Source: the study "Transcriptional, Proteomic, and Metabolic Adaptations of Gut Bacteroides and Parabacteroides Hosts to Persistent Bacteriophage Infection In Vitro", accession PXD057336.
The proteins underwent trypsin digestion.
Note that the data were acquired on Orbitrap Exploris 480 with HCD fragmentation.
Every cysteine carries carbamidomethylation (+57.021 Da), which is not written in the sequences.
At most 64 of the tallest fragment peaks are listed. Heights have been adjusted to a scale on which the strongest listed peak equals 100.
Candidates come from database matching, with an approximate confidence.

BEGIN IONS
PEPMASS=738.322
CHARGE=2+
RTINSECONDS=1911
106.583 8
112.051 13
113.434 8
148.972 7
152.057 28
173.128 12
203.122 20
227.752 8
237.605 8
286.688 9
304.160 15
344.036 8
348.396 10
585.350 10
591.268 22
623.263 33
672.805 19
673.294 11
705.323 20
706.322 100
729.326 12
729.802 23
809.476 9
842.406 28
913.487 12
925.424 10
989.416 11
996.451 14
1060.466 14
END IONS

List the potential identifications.
MVGQAM(ox)HNASEER
Conf.: confident

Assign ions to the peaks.
203.122  a2
304.160  y2
591.268  y5
623.263  y11^2
672.805  y12^2
705.323  y6
706.322  p-64^2
729.326  p-18^2
729.802  p-17^2
989.416  y8
996.451  y9-64
1060.466  y9